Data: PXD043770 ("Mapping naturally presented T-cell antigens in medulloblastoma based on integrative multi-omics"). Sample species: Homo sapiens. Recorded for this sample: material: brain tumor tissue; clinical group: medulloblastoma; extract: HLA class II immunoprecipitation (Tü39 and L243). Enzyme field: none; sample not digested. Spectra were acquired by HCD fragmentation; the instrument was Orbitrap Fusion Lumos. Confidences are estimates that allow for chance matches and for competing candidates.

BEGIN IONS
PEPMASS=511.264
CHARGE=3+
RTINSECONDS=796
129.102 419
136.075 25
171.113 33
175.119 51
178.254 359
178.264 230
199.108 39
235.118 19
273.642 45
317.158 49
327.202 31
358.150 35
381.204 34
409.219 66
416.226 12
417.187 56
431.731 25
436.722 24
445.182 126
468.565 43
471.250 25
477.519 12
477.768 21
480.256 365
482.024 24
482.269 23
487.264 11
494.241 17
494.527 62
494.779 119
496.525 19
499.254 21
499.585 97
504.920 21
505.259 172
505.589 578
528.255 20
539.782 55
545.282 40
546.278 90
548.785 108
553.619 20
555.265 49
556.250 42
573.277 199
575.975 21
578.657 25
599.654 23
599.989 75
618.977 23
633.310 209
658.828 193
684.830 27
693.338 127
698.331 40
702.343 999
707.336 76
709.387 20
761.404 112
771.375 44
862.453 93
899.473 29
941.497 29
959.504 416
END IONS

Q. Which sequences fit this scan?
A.
* KSGYHPTKSHSFR, 99%

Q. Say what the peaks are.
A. 136.075 = imm(Y), 175.119 = y1, 199.108 = b2-NH3, 235.118 = int(HP), 273.642 = y4++, 317.158 = y5++, 327.202 = int(PTK), 358.150 = int(GYH), 381.204 = y6++, 409.219 = y3, 431.731 = y7++, 445.182 = int(SGYH), 468.565 = y12+++, 471.250 = y8-H2O++, 480.256 = y8++, 505.259 = prec-H2O+++, 505.589 = prec-NH3+++, 539.782 = y9-H2O++, 545.282 = a5, 546.278 = y4, 548.785 = y9++, 555.265 = b5-H2O, 556.250 = b5-NH3, 573.277 = b5, 633.310 = y5, 658.828 = y11++, 693.338 = y12-H2O++, 702.343 = y12++, 761.404 = y6, 771.375 = b7, 862.453 = y7, 899.473 = b8, 941.497 = y8-H2O, 959.504 = y8